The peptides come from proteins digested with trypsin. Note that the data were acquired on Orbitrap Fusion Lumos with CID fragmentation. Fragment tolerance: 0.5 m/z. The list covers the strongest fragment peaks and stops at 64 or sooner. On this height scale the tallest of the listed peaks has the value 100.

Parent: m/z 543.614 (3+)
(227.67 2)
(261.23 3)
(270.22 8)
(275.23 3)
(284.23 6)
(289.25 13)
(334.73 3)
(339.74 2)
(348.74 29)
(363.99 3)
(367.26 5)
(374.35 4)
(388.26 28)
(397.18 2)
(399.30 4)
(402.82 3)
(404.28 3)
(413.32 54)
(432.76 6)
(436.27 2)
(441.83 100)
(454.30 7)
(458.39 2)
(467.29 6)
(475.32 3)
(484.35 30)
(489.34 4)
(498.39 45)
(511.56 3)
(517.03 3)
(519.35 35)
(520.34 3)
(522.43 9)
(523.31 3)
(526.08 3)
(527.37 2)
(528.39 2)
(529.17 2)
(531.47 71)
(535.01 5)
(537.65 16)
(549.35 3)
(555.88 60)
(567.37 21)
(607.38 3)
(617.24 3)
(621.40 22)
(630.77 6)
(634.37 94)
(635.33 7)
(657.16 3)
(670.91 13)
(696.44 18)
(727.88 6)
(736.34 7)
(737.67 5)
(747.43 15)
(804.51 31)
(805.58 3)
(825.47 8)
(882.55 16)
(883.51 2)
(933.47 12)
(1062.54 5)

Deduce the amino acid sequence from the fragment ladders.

Precursor at m/z 543.614 and 3+, hence neutral mass 1627.820 Da.

y fragments, read from the C-terminus, starting with one water and one proton (19.018):
y2 289.25: +270.23 = possibly N + R
y3 388.26: +99.01 = V
y4 519.35: +131.09 = M
y5 634.37: +115.02 = D
y6 747.43: +113.06 = L/I
y7 804.51: +57.08 = G
y8 933.47: +128.96 = E
y9 1062.54: +129.07 = E
The last y ion falls 566.29 short of MH+, which corresponds to a gap, left open

b-ion ladder, read starting at the N-terminus, from a single proton (1.007):
b1 367.26: +366.25 = H with the terminal +229.16
b2 454.30: +87.04 = S
b3 567.37: +113.07 = L/I
b4 696.44: +129.07 = E
b5 825.47: +129.03 = E
b6 882.55: +57.08 = G

Reading, N- to C-terminus: (tmt)-HSLEEGLDMV[gap 270.23] (unresolved stretches are given as masses). Any L could be I.

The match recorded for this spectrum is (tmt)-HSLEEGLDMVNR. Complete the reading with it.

270.23 = NR (calculated 270.144)
Its calculated mass is 1627.819 Da, and the precursor gives 1627.820.

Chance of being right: 0.99
Fragment assignments: 441.83 [b6++], 634.37 [y5], 531.47 [y9++], 555.88 [b8++], 413.32 [b5++], 498.39 [b7++], 519.35 [y4], 804.51 [y7], 348.74 [b4++], 388.26 [y3], 621.40 [b9++], 567.37 [b3], 696.44 [b4], 882.55 [b6], 537.65 [precursor-H2O+++], 747.43 [y6], 289.25 [y2], 670.91 [b10++], 933.47 [y8], 825.47 [b5], 454.30 [b2], 635.33 [y5 isotope], 727.88 [b11++], 467.29 [y8++], 284.23 [b3++], 367.26 [b1], 1062.54 [y9], 374.35 [y6++], 402.82 [y7++], 520.34 [y4 isotope], 805.58 [y7 isotope], 549.35 [b3-H2O], 436.27 [b2-H2O], 883.51 [b6 isotope], 227.67 [b2++]